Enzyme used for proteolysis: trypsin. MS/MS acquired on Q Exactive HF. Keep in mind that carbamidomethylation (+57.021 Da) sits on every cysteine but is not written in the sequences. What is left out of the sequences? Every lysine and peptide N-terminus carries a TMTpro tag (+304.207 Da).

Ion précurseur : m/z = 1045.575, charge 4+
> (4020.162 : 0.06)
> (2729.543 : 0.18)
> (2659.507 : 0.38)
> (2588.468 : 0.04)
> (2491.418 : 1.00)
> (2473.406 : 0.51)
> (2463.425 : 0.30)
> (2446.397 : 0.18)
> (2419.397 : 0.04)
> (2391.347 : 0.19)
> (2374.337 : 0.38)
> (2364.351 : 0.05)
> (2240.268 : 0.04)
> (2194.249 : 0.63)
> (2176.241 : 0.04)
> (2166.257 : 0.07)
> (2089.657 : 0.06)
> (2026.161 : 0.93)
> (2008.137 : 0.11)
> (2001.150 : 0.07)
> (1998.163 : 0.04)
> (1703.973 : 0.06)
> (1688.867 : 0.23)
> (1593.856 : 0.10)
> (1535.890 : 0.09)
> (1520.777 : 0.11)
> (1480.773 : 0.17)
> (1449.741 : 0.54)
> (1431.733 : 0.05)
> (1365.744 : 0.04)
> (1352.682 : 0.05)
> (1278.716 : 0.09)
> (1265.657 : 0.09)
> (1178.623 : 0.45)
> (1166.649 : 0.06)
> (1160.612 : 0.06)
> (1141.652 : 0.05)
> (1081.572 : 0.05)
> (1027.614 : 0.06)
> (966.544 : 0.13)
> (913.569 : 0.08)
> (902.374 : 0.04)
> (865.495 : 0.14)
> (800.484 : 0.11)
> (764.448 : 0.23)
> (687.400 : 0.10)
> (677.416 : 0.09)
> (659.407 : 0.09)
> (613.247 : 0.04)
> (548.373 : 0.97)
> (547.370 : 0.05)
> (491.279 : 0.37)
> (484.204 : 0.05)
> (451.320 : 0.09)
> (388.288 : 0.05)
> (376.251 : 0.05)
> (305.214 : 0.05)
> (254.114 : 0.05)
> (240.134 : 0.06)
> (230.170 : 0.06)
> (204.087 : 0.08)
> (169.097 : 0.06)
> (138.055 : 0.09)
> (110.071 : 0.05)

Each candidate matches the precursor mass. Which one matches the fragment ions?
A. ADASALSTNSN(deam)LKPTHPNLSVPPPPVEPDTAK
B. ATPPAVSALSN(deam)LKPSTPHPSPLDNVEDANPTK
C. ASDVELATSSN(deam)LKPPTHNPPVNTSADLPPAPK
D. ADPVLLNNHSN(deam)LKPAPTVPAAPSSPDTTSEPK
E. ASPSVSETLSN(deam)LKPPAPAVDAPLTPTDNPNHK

D = ADPVLLNNHSN(deam)LKPAPTVPAAPSSPDTTSEPK. Matches among the b and y ions: 4 for A, 3 for B, 5 for C, 29 for D and 2 for E.

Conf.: 0.99
Annotation:
m/z 451.320: y1
m/z 548.373: y2
m/z 677.416: y3
m/z 764.448: y4
m/z 865.495: y5
m/z 966.544: y6
m/z 1081.572: y7
m/z 1178.623: y8
m/z 1265.657: y9
m/z 1352.682: y10
m/z 1449.741: y11
m/z 1520.777: y12
m/z 1688.867: y14
m/z 376.251: b1
m/z 491.279: b2
m/z 687.400: b4
m/z 800.484: b5
m/z 913.569: b6
m/z 1027.614: b7
m/z 1141.652: b8
m/z 1278.716: b9
m/z 1365.744: b10
m/z 1480.773: b11
m/z 1593.856: b12
m/z 2026.161: b13
m/z 2194.249: b15
m/z 2491.418: b18
m/z 2588.468: b19
m/z 2659.507: b20
m/z 659.407: y3-H2O
m/z 1160.612: y8-H2O
m/z 1431.733: y11-H2O
m/z 2008.137: b13-H2O
m/z 2176.241: b15-H2O
m/z 2374.337: b17-H2O
m/z 2473.406: b18-H2O
m/z 1998.163: a13
m/z 2166.257: a15
m/z 2463.425: a18
m/z 169.097: internal PA
m/z 240.134: internal PAA
m/z 484.204: internal PSSPD
m/z 110.071: H immonium
m/z 305.214: whole tag